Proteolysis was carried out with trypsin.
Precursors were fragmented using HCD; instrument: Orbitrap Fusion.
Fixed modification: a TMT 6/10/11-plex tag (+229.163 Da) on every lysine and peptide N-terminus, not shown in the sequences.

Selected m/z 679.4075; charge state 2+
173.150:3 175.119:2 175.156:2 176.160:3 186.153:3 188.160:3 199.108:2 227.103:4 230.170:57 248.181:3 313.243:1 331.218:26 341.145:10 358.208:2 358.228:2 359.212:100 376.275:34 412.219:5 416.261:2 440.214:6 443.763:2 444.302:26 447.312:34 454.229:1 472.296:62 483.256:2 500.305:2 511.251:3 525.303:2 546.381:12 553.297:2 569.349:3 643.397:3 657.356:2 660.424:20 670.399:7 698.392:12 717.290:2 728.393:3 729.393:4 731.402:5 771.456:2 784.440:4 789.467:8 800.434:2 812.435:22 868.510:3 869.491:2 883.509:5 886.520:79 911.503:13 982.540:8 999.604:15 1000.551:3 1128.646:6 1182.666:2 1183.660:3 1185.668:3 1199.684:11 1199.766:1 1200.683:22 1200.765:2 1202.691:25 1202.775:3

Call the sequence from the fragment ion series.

Neutral mass 1356.800 Da (precursor m/z 679.4075, 2+).

In the y series, reading runs from the C-terminus and begins at water plus a proton (19.018):
y1 376.275: +357.257 = K(+229.16)
y2 447.312: +71.037 = A
y3 546.381: +99.069 = V
y4 660.424: +114.043 = N
y5 789.467: +129.043 = E
y6 886.520: +97.053 = P
y7 999.604: +113.084 = L/I
From the last y ion to the whole peptide (MH+): 358.20 = E with the terminal +229.16

The b series is read from the N-terminus and starts from a proton (1.007):
b1 359.212: +358.205 = E with the terminal +229.16
b2 472.296: +113.084 = L/I
b3 569.349: +97.053 = P
b4 698.392: +129.043 = E
b5 812.435: +114.043 = N
b6 911.503: +99.068 = V
b7 982.540: +71.037 = A
Delta mass, final b ion to full peptide (MH+ minus water): 357.26 = K(+229.16)

The assignment is ELPENVAK, and calculation gives its mass as 1356.802 Da. The ladders do not distinguish L from I.

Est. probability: 99%
Explained peaks: b1 (359.212) | y6 (886.520) | b2 (472.296) | tag ion (230.170) | y2 (447.312) | y1 (376.275) | a1 (331.218) | a2 (444.302) | b5 (812.435) | y4 (660.424) | y7 (999.604) | b6 (911.503) | y3 (546.381) | b4 (698.392) | internal PEN (341.145) | y5 (789.467) | b7 (982.540) | precursor-H2O^2 (670.399) | internal PENV (440.214) | a6 (883.509) | a5 (784.440) | internal PE (227.103) | internal PENVA (511.251) | b3 (569.349) | y4-NH3 (643.397) | y6-H2O (868.510) | y6^2 (443.763) | y5-H2O (771.456) | y6-NH3 (869.491) | internal PE-CO (199.108) | y7^2 (500.305) | internal LPEN (454.229)